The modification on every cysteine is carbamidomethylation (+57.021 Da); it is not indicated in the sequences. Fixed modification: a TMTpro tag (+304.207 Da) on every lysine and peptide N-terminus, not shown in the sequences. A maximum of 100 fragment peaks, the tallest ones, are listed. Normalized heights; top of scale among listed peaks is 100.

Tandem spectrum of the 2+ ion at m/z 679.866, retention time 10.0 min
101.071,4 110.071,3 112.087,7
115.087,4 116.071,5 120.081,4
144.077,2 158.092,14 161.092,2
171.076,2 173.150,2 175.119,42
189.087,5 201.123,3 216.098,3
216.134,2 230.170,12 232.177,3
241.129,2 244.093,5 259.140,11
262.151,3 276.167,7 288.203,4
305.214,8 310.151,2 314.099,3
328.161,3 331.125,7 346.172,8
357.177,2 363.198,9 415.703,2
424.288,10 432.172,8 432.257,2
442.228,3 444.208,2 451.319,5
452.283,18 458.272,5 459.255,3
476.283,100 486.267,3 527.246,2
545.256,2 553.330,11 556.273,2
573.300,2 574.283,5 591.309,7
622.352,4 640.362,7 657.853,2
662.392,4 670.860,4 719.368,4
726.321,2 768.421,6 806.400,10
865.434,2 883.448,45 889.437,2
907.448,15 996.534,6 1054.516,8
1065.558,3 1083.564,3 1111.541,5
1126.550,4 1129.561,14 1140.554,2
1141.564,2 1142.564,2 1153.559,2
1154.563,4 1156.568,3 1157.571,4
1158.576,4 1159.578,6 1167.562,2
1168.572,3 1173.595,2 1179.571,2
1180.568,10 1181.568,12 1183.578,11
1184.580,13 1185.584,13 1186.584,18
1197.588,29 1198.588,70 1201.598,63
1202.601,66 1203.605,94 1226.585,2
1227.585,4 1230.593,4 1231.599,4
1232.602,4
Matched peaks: y1 +R (175.12); y2 +T (276.17); y3 +S (363.20); y4 +L (476.28); y5 +D (591.31); y6 +Q (719.37); y7 +S (806.40); y8 +T (907.45); b1 +F (452.28); b2 +T (553.33); b3 +S (640.36); b4 +Q (768.42); b5 +D (883.45); b6 +L (996.53); b7 +S (1083.56); y1-NH3 (158.09); y2-NH3 (259.14); y3-NH3 (346.17); y4-H2O (458.27); y4-NH3 (459.26); y5-H2O (573.30); y5-NH3 (574.28); y8-H2O (889.44); b3-H2O (622.35); b5-H2O (865.43); b7-H2O (1065.56); a1 (424.29); precursor-H2O++ (670.86); internal SQD (331.13); internal QDL (357.18); internal TSQD (432.17); internal SQDL (444.21); Imm-Q (101.07); Imm-R-NH3 (112.09); Imm-F (120.08); cleaved tag (305.21)
Proposed sequence: FTSQDLSTR (confident)
PTMs: only the fixed ones
Formula: C52[13C]7H96N14[15N]2O20
Backbone bonds with an ion: 8 of 8
Protein match: WD repeat-containing protein 89 (Wdr89, Q9D0R9)
Residues: 150-158
Measured neutral mass: 1357.717 Da

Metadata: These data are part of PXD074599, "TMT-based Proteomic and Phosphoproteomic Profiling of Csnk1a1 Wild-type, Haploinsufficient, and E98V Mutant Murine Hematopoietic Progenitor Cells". Species of origin: Mus musculus. The sample: material: hematopoietic progenitor cells; extract: total proteome; mixed genotypes: Csnk1a1 wild type, heterozygous floxed, haploinsufficient, E98V mutant; fraction: 28. The proteins had been digested by trypsin. Peptides were fragmented with HCD and the spectra were recorded on Orbitrap Exploris 480.